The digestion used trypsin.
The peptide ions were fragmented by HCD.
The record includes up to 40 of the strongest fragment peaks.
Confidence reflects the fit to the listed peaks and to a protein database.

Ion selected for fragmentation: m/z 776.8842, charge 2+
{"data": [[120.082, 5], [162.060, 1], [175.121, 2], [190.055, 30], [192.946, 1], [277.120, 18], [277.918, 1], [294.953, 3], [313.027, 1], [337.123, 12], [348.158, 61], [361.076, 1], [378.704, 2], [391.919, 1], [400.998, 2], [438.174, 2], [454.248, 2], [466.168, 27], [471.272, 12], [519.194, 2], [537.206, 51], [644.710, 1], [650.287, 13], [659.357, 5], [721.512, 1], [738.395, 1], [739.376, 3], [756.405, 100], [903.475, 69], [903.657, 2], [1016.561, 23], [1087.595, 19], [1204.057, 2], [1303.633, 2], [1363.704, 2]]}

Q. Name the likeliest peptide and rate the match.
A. (+42.01)-M(+15.99)FEAIFPSTPQAR 0.99

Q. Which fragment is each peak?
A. 120.08 is F immonium; 162.06 is a_1; 175.12 is y_1; 190.06 is b_1; 277.12 is internal FE; 337.12 is b_2; 348.16 is internal FEA; 378.70 is y_7(2+); 438.17 is a_3; 454.25 is y_4-17; 466.17 is b_3; 471.27 is y_4; 519.19 is b_4-18; 537.21 is b_4; 650.29 is b_5; 659.36 is y_6; 738.40 is y_7-18; 739.38 is y_7-17; 756.41 is y_7; 903.48 is y_8; 1016.56 is y_9; 1087.60 is y_10; 1363.70 is y_12

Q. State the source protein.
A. Coiled-coil domain-containing protein 27 (CCDC27, Q2M243), residues 1 to 13.

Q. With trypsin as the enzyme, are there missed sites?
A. There are none.

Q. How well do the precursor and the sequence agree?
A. The calculated m/z is 776.8769, so the error is +9.4 ppm.

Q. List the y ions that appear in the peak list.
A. y1, y4, y6, y7, y8, y9, y10 and y12.